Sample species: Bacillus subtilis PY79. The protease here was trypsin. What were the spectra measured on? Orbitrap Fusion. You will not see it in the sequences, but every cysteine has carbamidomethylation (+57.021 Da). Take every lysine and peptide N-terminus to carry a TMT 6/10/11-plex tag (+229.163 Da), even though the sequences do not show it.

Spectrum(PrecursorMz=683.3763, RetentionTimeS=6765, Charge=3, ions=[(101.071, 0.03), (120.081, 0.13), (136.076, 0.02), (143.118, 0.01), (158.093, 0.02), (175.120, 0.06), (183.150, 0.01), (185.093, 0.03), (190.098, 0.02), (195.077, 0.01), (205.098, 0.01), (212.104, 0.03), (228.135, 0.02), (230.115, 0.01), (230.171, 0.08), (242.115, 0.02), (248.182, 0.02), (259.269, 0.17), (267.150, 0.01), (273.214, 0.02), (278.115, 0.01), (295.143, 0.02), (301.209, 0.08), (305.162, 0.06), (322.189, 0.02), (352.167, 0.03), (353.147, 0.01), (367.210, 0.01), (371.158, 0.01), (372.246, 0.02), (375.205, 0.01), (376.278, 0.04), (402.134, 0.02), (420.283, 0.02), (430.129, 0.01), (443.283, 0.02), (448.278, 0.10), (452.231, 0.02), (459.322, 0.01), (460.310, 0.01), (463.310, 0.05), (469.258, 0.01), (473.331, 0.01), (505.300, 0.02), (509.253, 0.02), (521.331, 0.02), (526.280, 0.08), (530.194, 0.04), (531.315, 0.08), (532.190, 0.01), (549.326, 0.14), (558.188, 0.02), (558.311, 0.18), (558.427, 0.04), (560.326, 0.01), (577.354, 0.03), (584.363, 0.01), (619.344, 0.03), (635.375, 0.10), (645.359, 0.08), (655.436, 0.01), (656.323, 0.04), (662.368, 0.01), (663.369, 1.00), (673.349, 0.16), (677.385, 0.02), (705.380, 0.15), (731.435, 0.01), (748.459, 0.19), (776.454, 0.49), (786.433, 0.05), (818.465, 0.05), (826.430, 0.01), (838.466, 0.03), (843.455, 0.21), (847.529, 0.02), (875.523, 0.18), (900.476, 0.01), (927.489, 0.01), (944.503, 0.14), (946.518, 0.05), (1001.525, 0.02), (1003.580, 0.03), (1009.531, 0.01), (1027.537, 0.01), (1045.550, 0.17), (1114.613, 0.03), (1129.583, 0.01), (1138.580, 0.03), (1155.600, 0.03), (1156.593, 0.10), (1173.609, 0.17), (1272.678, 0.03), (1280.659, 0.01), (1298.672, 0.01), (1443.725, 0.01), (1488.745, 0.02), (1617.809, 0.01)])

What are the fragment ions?
175.12 → y1
322.19 → y2
469.26 → y3
526.28 → y4
673.35 → y5
786.43 → y6
843.46 → y7
944.50 → y8
1045.55 → y9
1173.61 → y10
1272.68 → y11
301.21 → b1
448.28 → b2
549.33 → b3
663.37 → b4
776.45 → b5
875.52 → b6
1003.58 → b7
158.09 → y1-NH3
305.16 → y2-NH3
452.23 → y3-NH3
509.25 → y4-NH3
656.32 → y5-NH3
826.43 → y7-NH3
1027.54 → y9-H2O
1155.60 → y10-H2O
1156.59 → y10-NH3
531.32 → b3-H2O
645.36 → b4-H2O
273.21 → a1
420.28 → a2
521.33 → a3
635.38 → a4
748.46 → a5
847.53 → a6
205.10 → int FG
212.10 → int QT-H2O
228.14 → int NI
230.12 → int QT
267.15 → int FF-CO
295.14 → int FF
352.17 → int FGF
375.21 → int GIFG
101.07 → imm Q
120.08 → imm F
230.17 → tag ion

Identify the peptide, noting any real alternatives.
AFTNIVQTTGIFGFFR
Certainty: high

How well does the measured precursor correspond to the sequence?
m/z calculated: 683.3771. Resulting error: -1.1 ppm.

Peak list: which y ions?
y1, y2, y3, y4, y5, y6, y7, y8, y9, y10 and y11.

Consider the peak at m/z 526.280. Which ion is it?
The signal at m/z 526.280 corresponds to y4, namely the last 4 residues (GFFR), charge 1+.

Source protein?
UPF0750 membrane protein YitT (yitT, P39803), residues 263 to 278.